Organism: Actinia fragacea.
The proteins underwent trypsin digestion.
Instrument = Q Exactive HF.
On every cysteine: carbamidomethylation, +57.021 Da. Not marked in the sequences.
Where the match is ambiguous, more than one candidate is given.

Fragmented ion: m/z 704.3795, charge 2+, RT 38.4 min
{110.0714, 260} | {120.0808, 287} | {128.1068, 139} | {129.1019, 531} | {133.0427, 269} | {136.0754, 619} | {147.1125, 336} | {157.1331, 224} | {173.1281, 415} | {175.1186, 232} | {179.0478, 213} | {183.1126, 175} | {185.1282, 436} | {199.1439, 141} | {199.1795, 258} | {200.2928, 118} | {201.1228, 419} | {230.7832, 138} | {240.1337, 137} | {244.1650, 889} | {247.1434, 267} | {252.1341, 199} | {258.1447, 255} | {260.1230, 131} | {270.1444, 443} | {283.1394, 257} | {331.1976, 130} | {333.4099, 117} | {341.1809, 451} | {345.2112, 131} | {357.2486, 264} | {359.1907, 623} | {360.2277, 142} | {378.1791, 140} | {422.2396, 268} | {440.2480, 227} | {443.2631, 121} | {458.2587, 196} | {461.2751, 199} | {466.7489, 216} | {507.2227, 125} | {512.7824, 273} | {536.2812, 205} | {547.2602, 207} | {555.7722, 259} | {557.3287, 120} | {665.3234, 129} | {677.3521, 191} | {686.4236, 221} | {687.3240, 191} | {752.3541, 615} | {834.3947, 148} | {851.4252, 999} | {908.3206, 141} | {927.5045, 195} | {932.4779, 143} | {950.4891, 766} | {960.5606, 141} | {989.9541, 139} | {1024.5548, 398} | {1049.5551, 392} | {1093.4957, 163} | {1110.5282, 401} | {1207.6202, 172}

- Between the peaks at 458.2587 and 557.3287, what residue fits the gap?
  The separation is 99.0700, consistent with valine (V) at residue mass 99.0684.

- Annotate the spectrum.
  120.0808 (imm. F) | 129.1019 (y1-18) | 147.1125 (y1) | 173.1281 (a2) | 183.1126 (b2-18) | 199.1439 (internal VV) | 201.1228 (b2) | 258.1447 (y2-17) | 260.1230 (internal TSA) | 270.1444 (b3-18) | 331.1976 (a4) | 341.1809 (b4-18) | 359.1907 (b4) | 422.2396 (y3) | 440.2480 (b5-18) | 458.2587 (b5) | 466.7489 (y8-18^2+) | 536.2812 (y4) | 557.3287 (b6) | 665.3234 (y5) | 752.3541 (y6) | 834.3947 (y7-17) | 851.4252 (y7) | 932.4779 (y8-18) | 950.4891 (y8) | 1049.5551 (y9) | 1207.6202 (y11)

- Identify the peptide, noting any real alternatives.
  {"VTSAVVVSENFQK": "confident"}

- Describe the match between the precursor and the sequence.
  The calculated value is m/z 704.3775, and the resulting error is +2.8 ppm.

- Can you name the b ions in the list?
  b2, b4, b5 and b6.

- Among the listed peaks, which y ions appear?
  y1, y3, y4, y5, y6, y7, y8, y9 and y11.

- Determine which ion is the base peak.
  The m/z 851.4252 peak is y7, meaning the last 7 residues (VSENFQK), charge 1+.